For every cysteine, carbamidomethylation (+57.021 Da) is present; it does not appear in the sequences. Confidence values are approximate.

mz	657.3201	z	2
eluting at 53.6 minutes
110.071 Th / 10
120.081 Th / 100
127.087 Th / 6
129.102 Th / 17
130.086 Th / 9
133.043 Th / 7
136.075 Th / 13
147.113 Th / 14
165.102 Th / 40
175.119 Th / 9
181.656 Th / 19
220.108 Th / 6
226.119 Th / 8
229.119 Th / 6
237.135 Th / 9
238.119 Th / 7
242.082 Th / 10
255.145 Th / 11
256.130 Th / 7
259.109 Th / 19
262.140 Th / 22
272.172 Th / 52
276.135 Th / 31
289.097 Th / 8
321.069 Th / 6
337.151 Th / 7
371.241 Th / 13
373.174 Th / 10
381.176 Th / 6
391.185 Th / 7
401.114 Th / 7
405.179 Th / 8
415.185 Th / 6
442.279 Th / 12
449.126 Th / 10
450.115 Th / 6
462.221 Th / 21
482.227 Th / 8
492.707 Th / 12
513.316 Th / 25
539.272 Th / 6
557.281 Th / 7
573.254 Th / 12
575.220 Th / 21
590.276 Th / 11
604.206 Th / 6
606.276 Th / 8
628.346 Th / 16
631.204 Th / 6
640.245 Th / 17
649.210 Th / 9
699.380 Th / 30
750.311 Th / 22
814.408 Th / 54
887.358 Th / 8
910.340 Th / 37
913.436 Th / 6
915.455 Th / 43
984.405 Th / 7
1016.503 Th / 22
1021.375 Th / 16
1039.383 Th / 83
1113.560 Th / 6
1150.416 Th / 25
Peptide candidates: {"(ac)-TGPTTDADAAVPR": 0.99}
Chemical formula: C54H88N16O22; Calculated mass: 1312.6259 Da; Precursor mass error: -0.2 ppm; Bond coverage: 11 of 12; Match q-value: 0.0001; Measured neutral mass: 1312.626 Da; Order taken from the database: T1-G2
Fragment annotation: 175.119 y1, 238.119 int. GPT-18, 255.145 y2-17, 256.130 int. GPT, 272.172 y2, 371.241 y3, 381.176 b4-18, 415.185 int. PTTD, 442.279 y4, 482.227 b5-18, 513.316 y5, 557.281 y11^2, 628.346 y6, 699.380 y7, 814.408 y8, 915.455 y9, 1016.503 y10, 1113.560 y11

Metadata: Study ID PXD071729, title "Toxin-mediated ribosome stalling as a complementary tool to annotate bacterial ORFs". The analysed material came from Mycobacterium tuberculosis H37Rv. The sample was digested using trypsin. MS used: Orbitrap Eclipse.